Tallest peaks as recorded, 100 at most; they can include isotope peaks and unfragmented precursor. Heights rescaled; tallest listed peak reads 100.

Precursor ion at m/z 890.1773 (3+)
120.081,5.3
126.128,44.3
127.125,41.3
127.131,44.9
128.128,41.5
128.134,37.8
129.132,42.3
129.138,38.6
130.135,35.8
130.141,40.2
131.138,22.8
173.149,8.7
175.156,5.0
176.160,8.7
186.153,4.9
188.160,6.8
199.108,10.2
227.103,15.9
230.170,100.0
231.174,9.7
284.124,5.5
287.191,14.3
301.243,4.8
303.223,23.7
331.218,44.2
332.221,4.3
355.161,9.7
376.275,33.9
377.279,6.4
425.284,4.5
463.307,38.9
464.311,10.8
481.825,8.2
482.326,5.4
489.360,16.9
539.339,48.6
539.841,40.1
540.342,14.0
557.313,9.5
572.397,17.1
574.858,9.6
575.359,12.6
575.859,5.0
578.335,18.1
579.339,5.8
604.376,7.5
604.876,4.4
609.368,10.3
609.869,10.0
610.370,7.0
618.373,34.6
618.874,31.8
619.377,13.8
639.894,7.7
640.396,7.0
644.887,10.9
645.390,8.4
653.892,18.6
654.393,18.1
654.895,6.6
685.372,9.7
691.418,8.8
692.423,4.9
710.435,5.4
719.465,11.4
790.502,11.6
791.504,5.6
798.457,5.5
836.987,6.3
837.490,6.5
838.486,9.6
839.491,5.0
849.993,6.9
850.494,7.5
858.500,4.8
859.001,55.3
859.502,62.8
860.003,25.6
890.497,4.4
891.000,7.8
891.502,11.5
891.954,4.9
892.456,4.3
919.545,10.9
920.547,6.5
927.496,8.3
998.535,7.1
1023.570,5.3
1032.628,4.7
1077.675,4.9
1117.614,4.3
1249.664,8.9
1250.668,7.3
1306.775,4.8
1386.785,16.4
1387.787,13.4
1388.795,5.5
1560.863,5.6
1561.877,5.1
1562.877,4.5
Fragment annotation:
376.275 → y1
463.307 → y2
578.335 → y3
691.418 → y4
838.486 → y5
1023.570 → y7
1249.664 → y9
425.284 → b3 2+
481.825 → b4 2+
1077.675 → b5
539.339 → b5 2+
574.858 → b6 2+
618.373 → b7 2+
1306.775 → b8
653.892 → b8 2+
710.435 → b9 2+
609.368 → b7-H2O 2+
644.887 → b8-H2O 2+
284.124 → PEG internal
120.081 → imm F
230.170 → cleaved tag
126.128 → tag reporter
127.125 → tag reporter
127.131 → tag reporter
128.128 → tag reporter
128.134 → tag reporter
129.132 → tag reporter
129.138 → tag reporter
130.135 → tag reporter
130.141 → tag reporter
131.138 → tag reporter
231.174 → cleaved tag isotope
377.279 → y1 isotope
464.311 → y2 isotope
482.326 → b4 2+ isotope
539.841 → b5 2+ isotope
540.342 → b5 2+ 2nd isotope
575.359 → b6 2+ isotope
575.859 → b6 2+ 2nd isotope
579.339 → y3 isotope
609.869 → b7-H2O 2+ isotope
610.370 → b7-H2O 2+ 2nd isotope
618.874 → b7 2+ isotope
619.377 → b7 2+ 2nd isotope
645.390 → b8-H2O 2+ isotope
654.393 → b8 2+ isotope
654.895 → b8 2+ 2nd isotope
692.423 → y4 isotope
839.491 → y5 isotope
1250.668 → y9 isotope
Candidates:
1) [TMT6plex]-YK[TMT6plex]VLN[Deamidated]ASAIPEGQFIDSK[TMT6plex] [99%]
Modifications: a TMT 6/10/11-plex tag on the N-terminus, a TMT 6/10/11-plex tag on K2, deamidation on N5 and a TMT 6/10/11-plex tag on K18
Theoretical neutral mass: 2667.5092 Da
Mass error: +0.3 ppm
Share of listed intensity explained: 64%
Bonds covered: 13 of 17
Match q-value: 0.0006
Neutral mass: 2667.510 Da

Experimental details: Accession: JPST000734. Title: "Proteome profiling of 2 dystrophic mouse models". Sample species: Mus musculus. Conditions of this sample: strain: C57BL/6 background; material: tibialis anterior muscle; health: mixed: healthy and Duchenne muscular dystrophy models; multiplexed genotypes: wild type, mdx, mdx52 (3 mice each); fraction: IEF fraction 51. The digest was prepared with trypsin. The spectra come from Q Exactive, and fragmentation was by HCD.